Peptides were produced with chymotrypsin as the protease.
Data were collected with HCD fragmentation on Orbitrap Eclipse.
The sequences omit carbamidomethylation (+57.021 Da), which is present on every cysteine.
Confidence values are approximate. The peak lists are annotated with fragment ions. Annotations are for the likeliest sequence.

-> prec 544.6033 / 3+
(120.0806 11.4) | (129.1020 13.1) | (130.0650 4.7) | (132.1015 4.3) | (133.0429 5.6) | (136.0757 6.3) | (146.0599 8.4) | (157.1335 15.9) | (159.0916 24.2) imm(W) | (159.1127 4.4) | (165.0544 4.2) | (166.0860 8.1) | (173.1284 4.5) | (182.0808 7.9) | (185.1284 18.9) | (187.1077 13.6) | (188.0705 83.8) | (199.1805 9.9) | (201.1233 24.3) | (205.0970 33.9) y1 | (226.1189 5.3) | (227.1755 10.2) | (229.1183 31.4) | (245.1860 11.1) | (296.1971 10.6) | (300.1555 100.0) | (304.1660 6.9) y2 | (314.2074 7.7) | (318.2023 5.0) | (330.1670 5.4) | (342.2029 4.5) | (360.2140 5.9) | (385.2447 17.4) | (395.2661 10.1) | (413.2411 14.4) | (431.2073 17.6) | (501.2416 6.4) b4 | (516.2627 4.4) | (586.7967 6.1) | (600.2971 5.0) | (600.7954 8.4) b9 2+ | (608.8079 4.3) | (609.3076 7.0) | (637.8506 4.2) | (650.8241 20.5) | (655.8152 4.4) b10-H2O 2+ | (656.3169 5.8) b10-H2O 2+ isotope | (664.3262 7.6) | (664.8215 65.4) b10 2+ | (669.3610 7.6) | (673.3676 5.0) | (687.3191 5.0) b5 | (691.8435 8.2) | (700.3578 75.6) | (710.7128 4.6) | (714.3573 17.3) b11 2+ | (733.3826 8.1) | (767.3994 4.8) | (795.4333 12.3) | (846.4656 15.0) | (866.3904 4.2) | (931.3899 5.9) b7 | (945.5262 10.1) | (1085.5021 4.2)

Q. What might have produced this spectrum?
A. TRDQWEDRIQVW
Confidence: secure

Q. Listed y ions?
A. y1 and y2.

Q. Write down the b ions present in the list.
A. b4, b5, b7, b9, b10 and b11.